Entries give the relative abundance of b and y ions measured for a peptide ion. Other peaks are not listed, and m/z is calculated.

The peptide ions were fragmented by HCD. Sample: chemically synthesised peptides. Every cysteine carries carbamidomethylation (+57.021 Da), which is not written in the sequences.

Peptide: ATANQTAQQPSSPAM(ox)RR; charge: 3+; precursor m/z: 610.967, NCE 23
173.092 166 b2+
244.129 5 b3+
323.676 12 y5++
358.172 85 b4+
367.192 8 y6++
410.708 5 y7++
459.235 173 y8++
486.231 120 b5+
523.264 100 y9++
587.293 415 y10++
622.812 547 y11++
658.315 13 b7+
673.336 999 y12++
737.365 498 y13++
786.374 54 b8+
794.386 596 y14++
829.905 790 y15++
880.429 27 y16++
914.433 18 b9+

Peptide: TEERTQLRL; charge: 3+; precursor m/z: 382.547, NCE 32
132.102 43 y1+
231.098 85 b2+
288.203 138 y2+
393.751 198 y6++
401.287 139 y3+
458.272 999 y7++
516.241 28 b4+
522.793 938 y8++
529.346 100 y4+
630.393 185 y5+

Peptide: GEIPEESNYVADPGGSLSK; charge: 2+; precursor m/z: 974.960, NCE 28
147.113 16 y1+
187.071 108 b2+
234.145 39 y2+
300.155 49 b3+
347.229 17 y3+
491.282 12 y5+
645.357 999 y7+
655.293 43 b6+
760.384 176 y8+
825.386 974 y16++
831.421 313 y9+
881.928 117 y17++
930.489 230 y10+
1019.432 32 b9+
1093.552 120 y11+
1118.500 64 b10+
1207.595 102 y12+
1294.627 135 y13+
1304.564 17 b12+
1423.670 92 y14+
1552.713 39 y15+
1649.765 176 y16+

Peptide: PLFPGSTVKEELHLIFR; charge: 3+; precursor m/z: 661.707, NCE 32
175.119 57 y1+
211.144 438 b2+
322.187 38 y2+
343.211 36 y5++
358.213 74 b3+
399.753 10 y6++
435.271 40 y3+
455.265 7 b4+
528.790 9 b10++
528.795 9 y8++
548.355 61 y4+
592.843 45 y9++
642.377 17 y10++
685.414 84 y5+
692.901 34 y11++
736.417 40 y12++
764.928 118 y13++
798.498 50 y6+
813.454 999 y14++
886.988 349 y15++
927.530 80 b9+
927.541 80 y7+
943.530 84 y16++
1056.572 135 b10+
1056.584 135 y8+
1184.679 139 y9+
1283.747 36 y10+
1384.795 12 y11+
1528.848 25 y13+